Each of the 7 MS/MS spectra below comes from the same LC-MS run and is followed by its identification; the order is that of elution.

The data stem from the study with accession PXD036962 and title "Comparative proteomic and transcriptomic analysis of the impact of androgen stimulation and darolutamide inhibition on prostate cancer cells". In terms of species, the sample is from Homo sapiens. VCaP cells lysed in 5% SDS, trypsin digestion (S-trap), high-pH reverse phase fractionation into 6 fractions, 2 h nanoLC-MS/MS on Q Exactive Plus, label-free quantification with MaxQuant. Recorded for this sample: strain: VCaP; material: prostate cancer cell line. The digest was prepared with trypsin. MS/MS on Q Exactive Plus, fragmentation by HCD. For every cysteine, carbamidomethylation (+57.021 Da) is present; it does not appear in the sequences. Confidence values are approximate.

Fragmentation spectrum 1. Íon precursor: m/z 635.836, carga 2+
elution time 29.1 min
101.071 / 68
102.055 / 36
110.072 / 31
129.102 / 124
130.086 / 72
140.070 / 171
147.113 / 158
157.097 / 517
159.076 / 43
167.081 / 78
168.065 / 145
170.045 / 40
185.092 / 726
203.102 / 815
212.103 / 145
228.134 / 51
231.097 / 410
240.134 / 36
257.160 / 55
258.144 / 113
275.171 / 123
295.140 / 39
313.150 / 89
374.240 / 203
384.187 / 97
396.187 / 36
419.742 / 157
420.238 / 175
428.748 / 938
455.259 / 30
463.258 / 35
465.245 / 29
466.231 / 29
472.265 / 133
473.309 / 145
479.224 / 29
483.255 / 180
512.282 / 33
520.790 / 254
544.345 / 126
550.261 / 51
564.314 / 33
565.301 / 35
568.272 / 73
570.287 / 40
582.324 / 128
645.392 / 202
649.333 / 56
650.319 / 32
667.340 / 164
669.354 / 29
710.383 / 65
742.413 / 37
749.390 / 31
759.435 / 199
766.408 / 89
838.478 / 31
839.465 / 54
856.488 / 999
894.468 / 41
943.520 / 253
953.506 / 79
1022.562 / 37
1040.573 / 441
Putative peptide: TEPSPNTAVVQK
Assignment confidence: very strong, 99%
Molecular formula: C54H91N15O20; Calculated monoisotopic mass: 1269.6565 Da; Explained intensity: 87%; Source protein: Membrane-bound glycerophospholipid O-acyltransferase 2 (MBOAT2, Q6ZWT7); Precursor neutral mass: 1269.657 Da
Explained peaks:
- y_1, 147.113
- y_2, 275.171
- y_3, 374.240
- y_4, 473.309
- y_5, 544.345
- y_6, 645.392
- y_7, 759.435
- y_8, 856.488
- y_8(2+), 428.748
- y_9, 943.520
- y_9(2+), 472.265
- y_10, 1040.573
- y_10(2+), 520.790
- b_2, 231.097
- y_1-H2O, 129.102
- y_1-NH3, 130.086
- y_2-H2O, 257.160
- y_2-NH3, 258.144
- y_7-NH3, 742.413
- y_8-H2O, 838.478
- y_8-NH3, 839.465
- y_8-H2O(2+), 419.742
- y_8-NH3(2+), 420.238
- y_9-H2O(2+), 463.258
- y_10-H2O, 1022.562
- y_10-NH3(2+), 512.282
- a_2, 203.102
- internal-PS-CO, 157.097
- internal-PS-H2O, 167.081
- internal-PS, 185.092
- internal-PN, 212.103
- internal-VQ, 228.134
- internal-PNT-H2O, 295.140
- internal-PNT, 313.150
- internal-PNTA, 384.187
- internal-PSPN, 396.187
- internal-PNTAV, 483.255
- internal-PSPNTA, 568.272
- internal-PNTAVV, 582.324
- Imm-Q, 101.071
- Imm-E, 102.055

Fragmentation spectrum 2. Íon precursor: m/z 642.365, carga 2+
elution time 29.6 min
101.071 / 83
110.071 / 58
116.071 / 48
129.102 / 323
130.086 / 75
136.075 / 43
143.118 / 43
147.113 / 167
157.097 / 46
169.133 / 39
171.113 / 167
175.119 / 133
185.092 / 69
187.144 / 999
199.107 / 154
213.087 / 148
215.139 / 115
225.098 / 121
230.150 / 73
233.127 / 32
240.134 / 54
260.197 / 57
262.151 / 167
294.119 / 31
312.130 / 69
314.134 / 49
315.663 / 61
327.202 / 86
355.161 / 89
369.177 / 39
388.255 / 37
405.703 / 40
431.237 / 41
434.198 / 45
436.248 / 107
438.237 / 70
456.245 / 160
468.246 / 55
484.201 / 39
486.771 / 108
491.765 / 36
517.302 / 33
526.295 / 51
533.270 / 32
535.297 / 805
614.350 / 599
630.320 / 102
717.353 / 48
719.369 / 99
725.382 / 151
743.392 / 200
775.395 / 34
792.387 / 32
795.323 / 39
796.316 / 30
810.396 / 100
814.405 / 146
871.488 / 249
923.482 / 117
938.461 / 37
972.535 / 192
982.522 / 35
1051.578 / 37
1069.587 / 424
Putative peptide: TIPTKEPEQIK
Assignment confidence: very strong, 99%
Molecular formula: C57H98N14O19; Calculated monoisotopic mass: 1282.7133 Da; Explained intensity: 71%; Source protein: Protein prune homolog 2 (PRUNE2, Q8WUY3); Precursor neutral mass: 1282.715 Da
Explained peaks:
- y_1, 147.113
- y_2, 260.197
- y_3, 388.255
- y_4, 517.302
- y_5, 614.350
- y_6, 743.392
- y_7, 871.488
- y_7(2+), 436.248
- y_8, 972.535
- y_8(2+), 486.771
- y_9, 1069.587
- y_9(2+), 535.297
- b_2, 215.139
- y_1-H2O, 129.102
- y_1-NH3, 130.086
- y_6-H2O, 725.382
- y_9-H2O, 1051.578
- y_9-H2O(2+), 526.295
- a_2, 187.144
- internal-PT-CO, 171.113
- internal-PT, 199.107
- internal-TK, 230.150
- internal-PTK, 327.202
- internal-PEQ, 355.161
- internal-PTKE, 456.245
- internal-PEQI, 468.246
- internal-EPEQ, 484.201
- Imm-Q, 101.071
Probable second peptide in the scan: SHSPSSPDPDTPSPVGDSR [z=3] - y_1 175.119, b_2 225.098, y_2 262.151, b_3 312.130, y_4 434.198, y_5 533.270, y_6 630.320, y_7 717.353, b_8 795.323, y_8 814.405

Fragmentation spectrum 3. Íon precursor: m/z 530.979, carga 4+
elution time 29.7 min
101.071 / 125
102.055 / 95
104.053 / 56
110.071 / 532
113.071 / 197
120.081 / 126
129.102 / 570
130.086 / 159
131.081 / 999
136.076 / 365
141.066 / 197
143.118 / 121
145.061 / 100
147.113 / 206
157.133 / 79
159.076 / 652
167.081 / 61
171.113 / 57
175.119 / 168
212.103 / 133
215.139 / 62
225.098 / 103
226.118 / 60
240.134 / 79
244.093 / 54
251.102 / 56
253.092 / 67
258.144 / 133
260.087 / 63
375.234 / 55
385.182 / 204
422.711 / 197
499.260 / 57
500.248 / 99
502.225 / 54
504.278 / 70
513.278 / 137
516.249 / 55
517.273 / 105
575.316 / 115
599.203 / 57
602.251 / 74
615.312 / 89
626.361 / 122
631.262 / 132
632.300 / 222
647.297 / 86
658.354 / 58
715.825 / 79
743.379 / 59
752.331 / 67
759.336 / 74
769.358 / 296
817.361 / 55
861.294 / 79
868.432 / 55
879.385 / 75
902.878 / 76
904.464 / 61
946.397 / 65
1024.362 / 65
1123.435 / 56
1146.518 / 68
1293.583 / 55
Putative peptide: ASASGDDSHFDYVHDQNQK
Assignment confidence: very strong, 99%
Molecular formula: C88H125N27O35; Calculated monoisotopic mass: 2119.8831 Da; Explained intensity: 72%; Source protein: Isoform 2 of Band 4.1-like protein 4B (EPB41L4B, Q9H329-2); Precursor neutral mass: 2119.887 Da
Explained peaks:
- y_1, 147.113
- y_4, 517.273
- y_5, 632.300
- y_6, 769.358
- y_6(2+), 385.182
- y_7, 868.432
- y_8(2+), 516.249
- y_9, 1146.518
- y_10, 1293.583
- y_10(2+), 647.297
- y_11(2+), 715.825
- y_12(2+), 759.336
- y_15(2+), 902.878
- y_15(3+), 602.251
- y_16(2+), 946.397
- y_16(3+), 631.262
- b_2, 159.076
- y_1-H2O, 129.102
- y_1-NH3, 130.086
- y_2-NH3, 258.144
- y_4-H2O, 499.260
- y_4-NH3, 500.248
- y_6-NH3, 752.331
- b_2-H2O, 141.066
- b_3-H2O, 212.103
- a_2, 131.081
- internal-SG, 145.061
- internal-SH, 225.098
- internal-DQ, 244.093
- internal-HD, 253.092
- internal-SGD, 260.087
- Imm-Q, 101.071
- Imm-H, 110.071
- Imm-F, 120.081
- Imm-Y, 136.076

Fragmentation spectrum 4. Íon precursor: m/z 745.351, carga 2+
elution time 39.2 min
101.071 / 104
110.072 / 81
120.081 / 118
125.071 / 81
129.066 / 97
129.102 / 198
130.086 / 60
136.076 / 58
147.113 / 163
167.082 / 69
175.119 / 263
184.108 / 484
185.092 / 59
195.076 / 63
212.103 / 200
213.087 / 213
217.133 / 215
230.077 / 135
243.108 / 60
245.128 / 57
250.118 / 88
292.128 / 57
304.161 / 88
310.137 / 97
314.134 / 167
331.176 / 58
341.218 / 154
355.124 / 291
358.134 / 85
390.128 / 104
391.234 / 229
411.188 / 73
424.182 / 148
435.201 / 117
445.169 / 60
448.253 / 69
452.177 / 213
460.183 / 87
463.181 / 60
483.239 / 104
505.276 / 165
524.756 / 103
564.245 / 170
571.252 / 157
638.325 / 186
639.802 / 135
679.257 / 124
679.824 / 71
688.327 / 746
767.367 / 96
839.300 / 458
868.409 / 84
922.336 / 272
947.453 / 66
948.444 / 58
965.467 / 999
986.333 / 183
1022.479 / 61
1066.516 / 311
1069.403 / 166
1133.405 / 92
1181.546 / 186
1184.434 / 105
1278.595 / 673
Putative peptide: NPPDTPTESQFTR
Assignment confidence: very strong, 99%
Molecular formula: C63H96N18O24; Calculated monoisotopic mass: 1488.6845 Da; Explained intensity: 54%; Source protein: Arginyl-tRNA--protein transferase 1 (ATE1, O95260); Precursor neutral mass: 1488.687 Da
Explained peaks:
- y_1, 175.119
- y_5, 638.325
- y_6, 767.367
- y_7, 868.409
- y_8, 965.467
- y_8(2+), 483.239
- y_9, 1066.516
- y_10, 1181.546
- y_11, 1278.595
- y_11(2+), 639.802
- y_12(2+), 688.327
- b_2, 212.103
- b_4, 424.182
- y_8-H2O, 947.453
- y_8-NH3, 948.444
- y_9-H2O(2+), 524.756
- b_2-NH3, 195.076
- b_3-NH3, 292.128
- a_2, 184.108
- internal-PD-CO, 185.092
- internal-PD, 213.087
- internal-PPD, 310.137
- internal-PDT, 314.134
- internal-PPDT, 411.188
- Imm-Q, 101.071
- Imm-F, 120.081
Probable second peptide in the scan: GANDFM(ox)CDEMER [z=2] - b_2 129.066, b_3 243.108, y_2 304.161, b_4 358.134, y_3 435.201, y_4 564.245, y_6 839.300, y_7 986.333, y_8 1133.405

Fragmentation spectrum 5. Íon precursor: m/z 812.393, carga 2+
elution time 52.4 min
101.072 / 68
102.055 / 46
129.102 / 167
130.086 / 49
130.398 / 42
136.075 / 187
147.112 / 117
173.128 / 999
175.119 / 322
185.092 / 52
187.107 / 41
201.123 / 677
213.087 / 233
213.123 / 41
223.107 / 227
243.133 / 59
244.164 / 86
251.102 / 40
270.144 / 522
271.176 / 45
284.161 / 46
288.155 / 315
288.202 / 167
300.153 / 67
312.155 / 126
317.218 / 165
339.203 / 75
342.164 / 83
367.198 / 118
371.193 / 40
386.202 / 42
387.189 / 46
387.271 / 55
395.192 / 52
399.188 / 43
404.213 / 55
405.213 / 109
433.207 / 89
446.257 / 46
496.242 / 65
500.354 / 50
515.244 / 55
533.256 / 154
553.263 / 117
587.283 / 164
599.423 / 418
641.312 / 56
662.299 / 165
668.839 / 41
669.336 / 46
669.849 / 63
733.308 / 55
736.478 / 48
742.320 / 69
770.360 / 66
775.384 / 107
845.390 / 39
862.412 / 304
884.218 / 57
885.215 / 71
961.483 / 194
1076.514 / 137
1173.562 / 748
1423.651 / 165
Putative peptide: TVSYPDVSLEEQEK
Assignment confidence: very strong, 99%
Molecular formula: C70H110N16O28; Calculated monoisotopic mass: 1622.7675 Da; Explained intensity: 70%; Source protein: Ski-like protein (SKIL, P12757); Precursor neutral mass: 1622.771 Da
Explained peaks:
- y_1, 147.112
- y_3, 404.213
- y_4, 533.256
- y_5, 662.299
- y_6, 775.384
- y_7, 862.412
- y_8, 961.483
- y_9, 1076.514
- y_10, 1173.562
- y_10(2+), 587.283
- y_12, 1423.651
- b_2, 201.123
- b_3, 288.155
- y_1-H2O, 129.102
- y_1-NH3, 130.086
- y_3-H2O, 386.202
- y_3-NH3, 387.189
- y_4-H2O, 515.244
- y_7-NH3, 845.390
- b_3-H2O, 270.144
- b_4-H2O, 433.207
- a_2, 173.128
- internal-PD-CO, 185.092
- internal-VS, 187.107
- internal-PD, 213.087
- internal-SY-CO, 223.107
- internal-LE, 243.133
- internal-SY, 251.102
- internal-PDV, 312.155
- internal-PDVS, 399.188
- internal-PDVSLE, 641.312
- Imm-Q, 101.072
- Imm-E, 102.055
- Imm-Y, 136.075

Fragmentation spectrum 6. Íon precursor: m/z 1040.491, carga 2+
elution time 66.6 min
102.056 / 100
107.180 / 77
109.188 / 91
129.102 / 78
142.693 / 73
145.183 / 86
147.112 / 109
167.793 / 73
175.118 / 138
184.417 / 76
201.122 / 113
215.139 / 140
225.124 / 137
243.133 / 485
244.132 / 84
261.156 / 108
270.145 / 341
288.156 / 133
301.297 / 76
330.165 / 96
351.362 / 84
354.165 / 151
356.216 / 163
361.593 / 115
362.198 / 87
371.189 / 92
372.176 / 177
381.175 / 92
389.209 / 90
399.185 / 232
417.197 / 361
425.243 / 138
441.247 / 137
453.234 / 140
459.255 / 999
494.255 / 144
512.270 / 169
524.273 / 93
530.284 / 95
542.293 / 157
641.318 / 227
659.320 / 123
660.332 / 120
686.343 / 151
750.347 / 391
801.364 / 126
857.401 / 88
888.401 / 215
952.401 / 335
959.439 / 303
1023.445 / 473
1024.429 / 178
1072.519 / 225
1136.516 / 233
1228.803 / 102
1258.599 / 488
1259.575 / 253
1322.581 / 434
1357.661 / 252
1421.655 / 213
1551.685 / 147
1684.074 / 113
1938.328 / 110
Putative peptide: SSLELEVGEIASDGSM(ox)PTNK
Assignment confidence: very strong, 99%
Molecular formula: C85H142N22O36S; Calculated monoisotopic mass: 2078.9678 Da; Explained intensity: 72%; Source protein: Intermembrane lipid transfer protein VPS13C (VPS13C, Q709C8); Precursor neutral mass: 2078.967 Da
Explained peaks:
- y_1, 147.112
- y_2, 261.156
- y_3, 362.198
- y_4, 459.255
- y_7, 750.347
- y_9, 952.401
- y_10, 1023.445
- y_11, 1136.516
- y_13, 1322.581
- y_14, 1421.655
- b_3, 288.156
- b_4, 417.197
- b_5, 530.284
- b_6, 659.320
- y_1-H2O, 129.102
- y_2-NH3, 244.132
- y_4-H2O, 441.247
- y_5-CH4SO, 542.293
- y_7-CH4SO, 686.343
- y_10-CH4SO, 959.439
- y_11-CH4SO, 1072.519
- y_14-CH4SO, 1357.661
- y_17-NH3(2+), 888.401
- b_3-H2O, 270.145
- b_4-H2O, 399.185
- b_5-H2O, 512.270
- b_6-H2O, 641.318
- internal-SL, 201.122
- internal-LE-CO, 215.139
- internal-LE-H2O, 225.124
- internal-LE, 243.133
- internal-SLE, 330.165
- internal-ELE-H2O, 354.165
- internal-LEL, 356.216
- internal-GEIA, 371.189
- internal-ELE, 372.176
- Imm-E, 102.056

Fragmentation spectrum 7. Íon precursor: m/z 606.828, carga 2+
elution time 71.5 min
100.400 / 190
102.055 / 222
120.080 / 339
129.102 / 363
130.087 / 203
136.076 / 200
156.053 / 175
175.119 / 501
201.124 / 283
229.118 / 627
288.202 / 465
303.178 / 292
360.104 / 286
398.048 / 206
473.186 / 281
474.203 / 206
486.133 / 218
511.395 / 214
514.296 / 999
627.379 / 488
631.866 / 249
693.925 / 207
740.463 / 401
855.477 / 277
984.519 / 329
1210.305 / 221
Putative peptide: LDEDIIPELR
Assignment confidence: very strong, 99%
Molecular formula: C53H89N13O19; Calculated monoisotopic mass: 1211.6398 Da; Explained intensity: 54%; Source protein: Zinc finger MYM-type protein 1 (ZMYM1, Q5SVZ6); Precursor neutral mass: 1211.641 Da
Explained peaks:
- y_1, 175.119
- y_2, 288.202
- y_4, 514.296
- y_5, 627.379
- y_6, 740.463
- b_2, 229.118
- b_4, 473.186
- a_2, 201.124
- internal-DED, 360.104
- Imm-E, 102.055